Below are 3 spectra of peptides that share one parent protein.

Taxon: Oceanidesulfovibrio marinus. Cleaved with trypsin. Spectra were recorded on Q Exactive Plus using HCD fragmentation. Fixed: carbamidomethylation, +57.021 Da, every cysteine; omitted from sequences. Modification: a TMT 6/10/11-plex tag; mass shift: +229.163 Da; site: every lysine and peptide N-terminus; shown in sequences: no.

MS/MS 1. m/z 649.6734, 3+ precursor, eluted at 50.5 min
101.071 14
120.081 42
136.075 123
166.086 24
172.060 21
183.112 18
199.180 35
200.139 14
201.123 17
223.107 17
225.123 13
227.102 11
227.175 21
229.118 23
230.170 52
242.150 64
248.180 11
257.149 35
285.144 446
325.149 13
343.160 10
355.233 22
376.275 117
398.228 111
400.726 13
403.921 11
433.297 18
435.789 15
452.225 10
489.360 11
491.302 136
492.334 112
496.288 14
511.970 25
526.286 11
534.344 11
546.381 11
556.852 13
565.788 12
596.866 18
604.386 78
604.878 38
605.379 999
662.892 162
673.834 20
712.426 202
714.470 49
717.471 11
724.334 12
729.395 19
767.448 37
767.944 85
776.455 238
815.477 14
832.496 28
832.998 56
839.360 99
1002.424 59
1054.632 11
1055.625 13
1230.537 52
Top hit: SYEDDYLDLLDK 0.99
Annotation: 491.302 (y2), 136.075 (imm Y), 376.275 (y1), 839.360 (b5), 604.386 (y3), 1002.424 (b6), 230.170 (cleaved tag), 1230.537 (b8), 832.496 (y5), 815.477 (y5-NH3), 724.334 (b4), 717.471 (y4)

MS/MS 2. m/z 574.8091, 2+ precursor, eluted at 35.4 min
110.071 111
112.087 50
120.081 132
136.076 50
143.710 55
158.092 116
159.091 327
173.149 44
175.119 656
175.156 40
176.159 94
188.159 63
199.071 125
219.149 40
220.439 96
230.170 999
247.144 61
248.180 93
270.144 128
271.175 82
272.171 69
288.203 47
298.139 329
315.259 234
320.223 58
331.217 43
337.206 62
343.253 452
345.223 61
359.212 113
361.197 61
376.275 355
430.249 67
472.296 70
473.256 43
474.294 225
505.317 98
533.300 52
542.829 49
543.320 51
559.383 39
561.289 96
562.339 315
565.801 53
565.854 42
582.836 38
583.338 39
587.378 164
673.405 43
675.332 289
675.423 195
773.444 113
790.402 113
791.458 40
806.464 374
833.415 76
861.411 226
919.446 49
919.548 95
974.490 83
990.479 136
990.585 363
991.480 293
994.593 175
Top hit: EAMNWLR 0.99
Annotation: 230.170 (cleaved tag), 175.119 (y1), 159.091 (imm W), 675.332 (b4), 861.411 (b5), 158.092 (y1-NH3), 790.402 (y6), 359.212 (b1), 561.289 (b3), 974.490 (b6), 271.175 (y2-NH3), 833.415 (a5), 430.249 (b2), 565.801 (prec-H2O 2+), 112.087 (imm R-NH3), 288.203 (y2), 331.217 (a1)

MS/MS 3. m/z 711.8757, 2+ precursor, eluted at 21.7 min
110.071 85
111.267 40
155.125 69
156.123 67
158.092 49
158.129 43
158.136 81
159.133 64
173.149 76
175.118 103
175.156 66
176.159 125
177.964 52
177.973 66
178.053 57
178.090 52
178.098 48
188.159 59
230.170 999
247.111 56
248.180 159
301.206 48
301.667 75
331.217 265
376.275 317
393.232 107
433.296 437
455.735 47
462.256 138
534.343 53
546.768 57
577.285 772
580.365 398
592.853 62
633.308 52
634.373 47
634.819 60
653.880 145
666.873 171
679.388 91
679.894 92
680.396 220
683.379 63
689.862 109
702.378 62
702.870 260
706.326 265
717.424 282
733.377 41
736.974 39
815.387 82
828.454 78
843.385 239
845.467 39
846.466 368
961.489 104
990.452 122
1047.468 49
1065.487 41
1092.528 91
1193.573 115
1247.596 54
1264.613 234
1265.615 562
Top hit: TMDEHFGK 0.99
Annotation: 230.170 (cleaved tag), 577.285 (b3), 433.296 (y2), 580.365 (y3), 846.466 (y5), 376.275 (y1), 717.424 (y4), 331.217 (b1), 706.326 (b4), 702.870 (prec-H2O 2+), 843.385 (b5), 462.256 (b2), 990.452 (b6), 961.489 (y6), 1092.528 (y7), 110.071 (imm H), 815.387 (a5), 828.454 (y5-H2O), 546.768 (y7 2+), 1047.468 (b7)

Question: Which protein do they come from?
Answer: DUF3536 domain-containing protein (DQK91_14060, A0A6P1ZH06).

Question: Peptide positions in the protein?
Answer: EAMNWLR (370-376), SYEDDYLDLLDK (483-494), TMDEHFGK (625-632).

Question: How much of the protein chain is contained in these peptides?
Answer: The sequence coverage is 27 of 825 residues, equal to 3%.